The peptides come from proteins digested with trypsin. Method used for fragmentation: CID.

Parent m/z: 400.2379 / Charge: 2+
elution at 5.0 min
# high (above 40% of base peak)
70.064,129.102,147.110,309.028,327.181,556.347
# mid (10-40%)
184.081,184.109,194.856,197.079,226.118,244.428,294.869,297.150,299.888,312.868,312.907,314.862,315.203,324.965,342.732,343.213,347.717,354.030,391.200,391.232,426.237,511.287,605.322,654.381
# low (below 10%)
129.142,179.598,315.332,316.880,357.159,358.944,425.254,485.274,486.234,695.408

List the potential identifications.
DKIQPAK
Match confidence: 0.85
Alternatives: other (confidence 0.15)

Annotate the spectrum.
y3	315.20
y5	556.35
b4	485.27
b6²⁺	327.18
y1-H2O	129.10
y4-H2O	425.25
y4-NH3	426.24
b2-H2O	226.12
precursor-H2O²⁺	391.23
Imm-P	70.06